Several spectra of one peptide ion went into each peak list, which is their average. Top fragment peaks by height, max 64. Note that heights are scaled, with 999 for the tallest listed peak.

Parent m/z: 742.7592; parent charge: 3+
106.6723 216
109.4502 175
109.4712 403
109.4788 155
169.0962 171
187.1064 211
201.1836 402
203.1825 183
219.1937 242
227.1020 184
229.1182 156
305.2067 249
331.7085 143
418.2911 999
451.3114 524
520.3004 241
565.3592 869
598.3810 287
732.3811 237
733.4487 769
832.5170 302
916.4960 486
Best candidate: [+304.2054]-IFPAVLDVENPEFK[+304.2054]
Probability correct: 0.90
Molecular formula: C91[13C]14H164N22[15N]2O28
Calculated monoisotopic mass: 2225.2557 Da
Cleavages seen: 6 of 13
Ions assigned: 169.0962 PA internal | 227.1020 PE internal | 229.1182 LD internal | 305.2067 whole tag | 418.2911 b1 | 451.3114 y1 | 565.3592 b2 | 598.3810 y2 | 733.4487 b4 | 832.5170 b5

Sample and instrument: The sample material stems from Arabidopsis thaliana. Fragmentation | HCD.